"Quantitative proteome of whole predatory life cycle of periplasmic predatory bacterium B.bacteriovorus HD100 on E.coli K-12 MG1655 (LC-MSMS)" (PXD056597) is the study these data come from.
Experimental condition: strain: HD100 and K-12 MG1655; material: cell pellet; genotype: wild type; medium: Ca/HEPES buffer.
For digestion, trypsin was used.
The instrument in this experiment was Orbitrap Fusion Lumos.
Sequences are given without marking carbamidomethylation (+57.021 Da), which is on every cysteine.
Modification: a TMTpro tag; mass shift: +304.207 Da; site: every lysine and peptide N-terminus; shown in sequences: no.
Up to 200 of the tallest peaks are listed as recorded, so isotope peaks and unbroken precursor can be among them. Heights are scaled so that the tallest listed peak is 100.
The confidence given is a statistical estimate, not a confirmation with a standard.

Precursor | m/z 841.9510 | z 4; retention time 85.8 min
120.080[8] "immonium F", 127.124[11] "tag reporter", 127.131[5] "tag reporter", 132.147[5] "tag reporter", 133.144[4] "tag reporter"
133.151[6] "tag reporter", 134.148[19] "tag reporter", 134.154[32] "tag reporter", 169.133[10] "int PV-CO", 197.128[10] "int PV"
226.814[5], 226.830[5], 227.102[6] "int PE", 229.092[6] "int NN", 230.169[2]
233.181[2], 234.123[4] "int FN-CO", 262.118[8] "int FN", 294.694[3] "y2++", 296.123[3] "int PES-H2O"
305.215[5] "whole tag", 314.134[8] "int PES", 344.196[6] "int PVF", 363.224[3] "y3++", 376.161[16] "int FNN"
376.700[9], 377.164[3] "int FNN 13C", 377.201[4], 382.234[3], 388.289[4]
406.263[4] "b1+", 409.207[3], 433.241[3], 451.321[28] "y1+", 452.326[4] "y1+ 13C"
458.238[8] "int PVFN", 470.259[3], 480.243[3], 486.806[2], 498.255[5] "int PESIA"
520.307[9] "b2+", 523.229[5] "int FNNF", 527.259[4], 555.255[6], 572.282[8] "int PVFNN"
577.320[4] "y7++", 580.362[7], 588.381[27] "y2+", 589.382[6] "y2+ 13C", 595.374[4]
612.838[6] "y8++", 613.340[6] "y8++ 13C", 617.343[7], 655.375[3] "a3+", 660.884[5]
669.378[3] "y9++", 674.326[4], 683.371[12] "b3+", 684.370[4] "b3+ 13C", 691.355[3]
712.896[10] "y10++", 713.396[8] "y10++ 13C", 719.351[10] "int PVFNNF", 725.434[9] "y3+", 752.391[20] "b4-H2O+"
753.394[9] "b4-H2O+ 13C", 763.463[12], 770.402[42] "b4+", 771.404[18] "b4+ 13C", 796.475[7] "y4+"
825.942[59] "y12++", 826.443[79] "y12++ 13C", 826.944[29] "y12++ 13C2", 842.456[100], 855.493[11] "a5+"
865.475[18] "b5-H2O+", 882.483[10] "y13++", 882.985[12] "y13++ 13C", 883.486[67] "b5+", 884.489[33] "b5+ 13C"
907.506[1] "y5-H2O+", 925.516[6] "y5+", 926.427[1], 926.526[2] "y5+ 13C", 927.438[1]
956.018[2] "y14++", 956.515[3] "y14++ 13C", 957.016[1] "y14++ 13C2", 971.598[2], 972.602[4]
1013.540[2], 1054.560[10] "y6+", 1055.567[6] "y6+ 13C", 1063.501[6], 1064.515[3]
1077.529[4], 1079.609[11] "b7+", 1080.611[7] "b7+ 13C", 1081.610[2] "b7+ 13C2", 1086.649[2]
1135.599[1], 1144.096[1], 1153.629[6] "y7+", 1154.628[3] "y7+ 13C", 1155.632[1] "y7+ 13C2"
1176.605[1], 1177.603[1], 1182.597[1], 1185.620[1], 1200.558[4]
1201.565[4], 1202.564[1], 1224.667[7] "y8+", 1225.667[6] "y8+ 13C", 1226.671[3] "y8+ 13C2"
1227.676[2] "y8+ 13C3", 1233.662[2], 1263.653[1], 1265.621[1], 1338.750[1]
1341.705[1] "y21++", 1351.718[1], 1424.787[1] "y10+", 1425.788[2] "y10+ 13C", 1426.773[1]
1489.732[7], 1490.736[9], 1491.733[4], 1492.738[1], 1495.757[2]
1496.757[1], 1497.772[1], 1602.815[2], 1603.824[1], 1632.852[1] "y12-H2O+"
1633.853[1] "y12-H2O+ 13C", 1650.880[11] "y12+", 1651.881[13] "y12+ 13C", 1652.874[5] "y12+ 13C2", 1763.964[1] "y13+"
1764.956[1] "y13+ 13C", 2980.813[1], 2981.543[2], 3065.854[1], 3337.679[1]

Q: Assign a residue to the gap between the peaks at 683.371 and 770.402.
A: Gap of 87.031 observed, consistent with residue mass 87.032 for serine (S).

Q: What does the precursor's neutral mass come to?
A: With 1.00728 as the proton mass, (m/z − 1.00728) × 4 = 3363.775 Da.

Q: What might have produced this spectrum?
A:
1. TNYSIPVFNNFIPESIAVEEAHHK (confident)

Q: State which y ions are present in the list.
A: y1, y2, y3, y4, y5, y6, y7, y8, y9, y10, y12, y13, y14 and y21.

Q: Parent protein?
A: Chromosome partitioning protein ParA (B9G79_07560, A0A1Z3N7K3), residues 200 to 223.

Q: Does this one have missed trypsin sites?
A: None present.